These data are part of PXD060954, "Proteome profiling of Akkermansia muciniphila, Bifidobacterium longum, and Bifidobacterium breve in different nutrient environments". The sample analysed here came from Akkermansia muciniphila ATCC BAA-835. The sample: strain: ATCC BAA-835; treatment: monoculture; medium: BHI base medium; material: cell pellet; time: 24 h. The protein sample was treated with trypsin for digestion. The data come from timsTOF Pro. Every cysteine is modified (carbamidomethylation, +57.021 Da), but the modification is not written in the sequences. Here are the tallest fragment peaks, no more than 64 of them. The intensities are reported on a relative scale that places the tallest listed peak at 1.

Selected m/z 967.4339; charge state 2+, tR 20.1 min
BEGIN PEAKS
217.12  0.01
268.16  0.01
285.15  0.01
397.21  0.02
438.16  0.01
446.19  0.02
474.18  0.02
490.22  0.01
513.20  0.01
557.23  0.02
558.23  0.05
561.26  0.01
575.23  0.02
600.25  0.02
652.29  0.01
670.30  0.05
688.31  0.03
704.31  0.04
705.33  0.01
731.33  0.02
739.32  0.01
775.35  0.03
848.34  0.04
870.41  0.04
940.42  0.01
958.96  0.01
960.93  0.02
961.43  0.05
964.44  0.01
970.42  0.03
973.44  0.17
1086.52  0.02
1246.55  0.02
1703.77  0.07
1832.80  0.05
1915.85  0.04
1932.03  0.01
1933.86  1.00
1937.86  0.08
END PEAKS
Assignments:
y3 +SYK 397.21
y4 +C 557.23
y5 +F 704.31
y6 +A 775.35
y8 +PT 973.44
y9 +I 1086.52
y10 +C 1246.55
y15 1703.77
y16 +E 1832.80
b5 474.18
b6 +T 575.23
b7 +L 688.31
b8 +C 848.34
b9 +I 961.43
b7-H2O 670.30
a5 446.19
precursor 1933.86
Likeliest peptide: TEN[Deamidated]GATLCIPTAFCSYK (95%)
Formula: C83H128N20O29S2
Calculated mass: 1932.8598 Da
Precursor error: -3.4 ppm
Share of listed intensity explained: 78%
Bond coverage: 11 of 16
Source protein: Glutamine synthetase catalytic region (Amuc_1258, B2URJ8)
Position in protein: 150-166
Species: Akkermansia muciniphila
Precursor neutral mass: 1932.853 Da
Order taken from the database: N3-A5, P10-T11, S15-K17